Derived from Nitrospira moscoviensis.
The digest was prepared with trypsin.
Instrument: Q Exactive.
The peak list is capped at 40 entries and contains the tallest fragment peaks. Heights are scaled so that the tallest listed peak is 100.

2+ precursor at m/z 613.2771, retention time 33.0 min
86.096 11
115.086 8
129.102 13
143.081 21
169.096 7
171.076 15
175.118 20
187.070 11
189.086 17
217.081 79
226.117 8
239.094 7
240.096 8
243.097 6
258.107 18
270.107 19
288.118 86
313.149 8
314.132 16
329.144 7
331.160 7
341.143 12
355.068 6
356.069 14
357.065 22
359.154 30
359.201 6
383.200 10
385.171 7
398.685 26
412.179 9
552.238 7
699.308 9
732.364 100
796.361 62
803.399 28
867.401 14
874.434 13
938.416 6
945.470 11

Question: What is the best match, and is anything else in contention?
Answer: TDAAAPFEM[Oxidation]TR
Conf.: 0.99

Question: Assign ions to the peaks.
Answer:
732.364 → y6-CH4SO
288.118 → b3
217.081 → b2
796.361 → y6
359.154 → b4
803.399 → y7-CH4SO
398.685 → y6²⁺
143.081 → internal AA
175.118 → y1
270.107 → b3-H2O
258.107 → internal DAA
189.086 → a2
867.401 → y7
874.434 → y8-CH4SO
341.143 → b4-H2O
945.470 → y9-CH4SO
187.070 → internal DA
699.308 → y5
412.179 → b5-H2O
115.086 → internal AA-CO
169.096 → internal AP
331.160 → a4
552.238 → y4
329.144 → internal DAAA
359.201 → y3-CH4SO

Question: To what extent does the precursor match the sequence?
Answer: Calculated m/z 613.2795 implies an error of -3.9 ppm.

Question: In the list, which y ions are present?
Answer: y1, y4, y5, y6 and y7.

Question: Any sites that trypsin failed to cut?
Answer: Zero.

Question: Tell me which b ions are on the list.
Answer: b2, b3 and b4.